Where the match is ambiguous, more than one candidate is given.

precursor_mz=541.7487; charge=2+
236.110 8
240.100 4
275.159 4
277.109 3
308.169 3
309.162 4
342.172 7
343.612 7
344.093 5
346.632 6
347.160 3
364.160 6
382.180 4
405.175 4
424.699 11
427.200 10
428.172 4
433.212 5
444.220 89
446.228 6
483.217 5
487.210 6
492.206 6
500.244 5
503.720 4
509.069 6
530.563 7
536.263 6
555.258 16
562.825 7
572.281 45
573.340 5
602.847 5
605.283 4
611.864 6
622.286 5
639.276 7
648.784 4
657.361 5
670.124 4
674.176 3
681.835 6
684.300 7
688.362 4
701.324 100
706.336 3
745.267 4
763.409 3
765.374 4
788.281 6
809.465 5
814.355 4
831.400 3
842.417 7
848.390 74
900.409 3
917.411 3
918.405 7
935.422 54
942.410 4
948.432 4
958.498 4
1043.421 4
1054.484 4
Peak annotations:
y4+ 444.220
y5+ 572.281
y6+ 701.324
y7+ 848.390
y7++ 424.699
y8+ 935.422
b3+ 382.180
b5+ 639.276
y4-NH3+ 427.200
y5-NH3+ 555.258
y6-NH3+ 684.300
y8-H2O+ 917.411
y8-NH3+ 918.405
b3-H2O+ 364.160
internal FEQ 405.175
internal SFEQ 492.206
Matches:
* FSFEQPDGR (high)
Explained intensity: 66% | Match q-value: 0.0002 | Source protein: Caspase-1 (CASP1, P29466) | Protein positions: 375-383 | Precursor neutral mass: 1081.483 Da

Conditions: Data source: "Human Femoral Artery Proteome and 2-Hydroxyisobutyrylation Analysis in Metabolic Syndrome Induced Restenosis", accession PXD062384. The sample comes from Homo sapiens. The digesting enzyme was trypsin. For these measurements the instrument was timsTOF Pro. These are deconvoluted peaks, so an ion of higher charge, the precursor included, can appear at its 1+ m/z.